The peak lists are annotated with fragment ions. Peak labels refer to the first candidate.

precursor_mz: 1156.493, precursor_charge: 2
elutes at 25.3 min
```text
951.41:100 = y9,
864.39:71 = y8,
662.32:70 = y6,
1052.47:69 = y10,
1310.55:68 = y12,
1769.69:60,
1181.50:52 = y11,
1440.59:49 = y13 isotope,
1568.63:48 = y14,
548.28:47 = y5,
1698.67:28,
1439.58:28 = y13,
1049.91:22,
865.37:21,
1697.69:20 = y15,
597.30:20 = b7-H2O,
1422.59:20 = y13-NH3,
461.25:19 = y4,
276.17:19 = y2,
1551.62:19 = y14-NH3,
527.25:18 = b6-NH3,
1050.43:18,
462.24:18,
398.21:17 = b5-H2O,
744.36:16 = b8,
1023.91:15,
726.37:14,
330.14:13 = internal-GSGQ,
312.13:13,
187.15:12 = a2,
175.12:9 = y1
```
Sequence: TLGSGQAEEEEETSSDNSGQTR - 99%
Mods: none | Chemical formula: C88H142N28O45

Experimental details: The material is from Homo sapiens. Fragmentation = HCD.